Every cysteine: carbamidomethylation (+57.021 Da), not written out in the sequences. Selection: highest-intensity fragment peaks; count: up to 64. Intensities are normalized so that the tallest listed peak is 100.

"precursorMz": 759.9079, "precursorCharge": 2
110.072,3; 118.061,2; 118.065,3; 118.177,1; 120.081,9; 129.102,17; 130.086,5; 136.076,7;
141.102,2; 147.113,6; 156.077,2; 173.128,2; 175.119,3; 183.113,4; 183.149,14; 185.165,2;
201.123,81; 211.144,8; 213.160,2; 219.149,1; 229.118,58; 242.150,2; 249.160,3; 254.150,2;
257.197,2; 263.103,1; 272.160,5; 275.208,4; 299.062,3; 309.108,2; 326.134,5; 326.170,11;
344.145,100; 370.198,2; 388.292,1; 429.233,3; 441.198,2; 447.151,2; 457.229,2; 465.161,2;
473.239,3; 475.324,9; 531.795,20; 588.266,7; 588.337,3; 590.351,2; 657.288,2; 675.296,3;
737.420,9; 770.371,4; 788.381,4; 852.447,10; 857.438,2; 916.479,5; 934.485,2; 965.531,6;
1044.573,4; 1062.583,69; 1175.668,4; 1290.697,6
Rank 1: DLDLPLDFDSLKK (secure, 99%)
Theoretical neutral mass: 1517.7977 Da
Error: +2.3 ppm
Share of listed intensity explained: 86%
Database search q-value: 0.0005
Species: Acetivibrio thermocellus
Precursor neutral mass: 1517.801 Da
Peak identities: 120.081 (immonium F) | 129.102 (y1-H2O) | 130.086 (y1-NH3) | 147.113 (y1) | 183.149 (int LP-CO) | 201.123 (a2) | 211.144 (int LP) | 229.118 (b2) | 257.197 (y2-H2O) | 263.103 (int DF) | 275.208 (y2) | 326.134 (b3-H2O) | 326.170 (int DLP) | 344.145 (b3) | 388.292 (y3) | 429.233 (a4) | 457.229 (b4) | 465.161 (int DFDS) | 473.239 (int PLDF) | 475.324 (y4) | 531.795 (y9++) | 588.266 (int PLDFD) | 588.337 (y10++) | 590.351 (y5) | 675.296 (int PLDFDS) | 737.420 (y6) | 852.447 (y7) | 965.531 (y8) | 1044.573 (y9-H2O) | 1062.583 (y9) | 1175.668 (y10) | 1290.697 (y11)

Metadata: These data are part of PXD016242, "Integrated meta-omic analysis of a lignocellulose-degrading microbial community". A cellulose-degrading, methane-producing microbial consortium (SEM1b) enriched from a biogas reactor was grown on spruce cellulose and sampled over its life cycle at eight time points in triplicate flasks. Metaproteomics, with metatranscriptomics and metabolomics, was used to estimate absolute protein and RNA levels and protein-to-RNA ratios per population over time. Recorded for this sample: organism: SEM1b microbial consortium (Ruminiclostridium thermocellum, Coprothermobacter proteolyticus, Methanothermobacter thermautotrophicus and others); material: cells from culture; medium: spruce cellulose medium; time: 13 h. The proteins underwent trypsin digestion. MS2 spectra: HCD, acquired on Q Exactive.